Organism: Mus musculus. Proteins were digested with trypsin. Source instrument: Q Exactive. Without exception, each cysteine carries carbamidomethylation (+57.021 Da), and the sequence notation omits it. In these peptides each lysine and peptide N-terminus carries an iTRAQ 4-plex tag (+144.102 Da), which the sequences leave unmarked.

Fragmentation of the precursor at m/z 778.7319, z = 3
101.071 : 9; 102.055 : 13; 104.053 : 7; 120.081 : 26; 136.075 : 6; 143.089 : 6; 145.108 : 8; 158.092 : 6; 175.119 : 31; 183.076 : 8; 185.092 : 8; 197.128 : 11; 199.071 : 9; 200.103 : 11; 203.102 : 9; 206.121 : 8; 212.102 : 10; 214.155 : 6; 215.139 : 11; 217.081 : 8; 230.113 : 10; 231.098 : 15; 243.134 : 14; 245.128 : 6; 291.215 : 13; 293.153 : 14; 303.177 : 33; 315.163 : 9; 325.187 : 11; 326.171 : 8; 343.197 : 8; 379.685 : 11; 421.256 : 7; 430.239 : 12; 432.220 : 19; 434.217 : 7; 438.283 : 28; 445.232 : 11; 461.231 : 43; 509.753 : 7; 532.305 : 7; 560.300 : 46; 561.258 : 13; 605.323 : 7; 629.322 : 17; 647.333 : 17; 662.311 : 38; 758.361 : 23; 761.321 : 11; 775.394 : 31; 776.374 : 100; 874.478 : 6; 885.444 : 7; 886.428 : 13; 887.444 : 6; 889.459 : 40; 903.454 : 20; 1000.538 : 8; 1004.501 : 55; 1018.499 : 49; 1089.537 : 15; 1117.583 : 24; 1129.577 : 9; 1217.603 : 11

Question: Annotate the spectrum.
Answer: 175.119 is y1 | 303.177 is y2 | 432.220 is y3 | 561.258 is y4 | 662.311 is y5 | 775.394 is y6 | 903.454 is y7 | 1004.501 is y8 | 1117.583 is y9 | 461.231 is b3 | 560.300 is b4 | 647.333 is b5 | 776.374 is b6 | 889.459 is b7 | 1018.499 is b8 | 1089.537 is b9 | 1217.603 is b10 | 158.092 is y1-NH3 | 379.685 is y6-NH3++ | 885.444 is y7-H2O | 886.428 is y7-NH3 | 315.163 is b2-H2O | 629.322 is b5-H2O | 758.361 is b6-H2O | 532.305 is a4 | 197.128 is LT-H2O internal | 199.071 is SE-H2O internal | 200.103 is AQ internal | 203.102 is TE-CO internal | 212.102 is TQ-H2O internal | 215.139 is LT internal | 217.081 is SE internal | 230.113 is TQ internal | 231.098 is TE internal | 243.134 is EL internal | 325.187 is QLT-H2O internal | 343.197 is QLT internal | 101.071 is imm. Q | 102.055 is imm. E | 104.053 is imm. M | 145.108 is whole tag

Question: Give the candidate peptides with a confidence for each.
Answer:
* MGQVSELEAQLTQLTEEQR (confidence 0.99)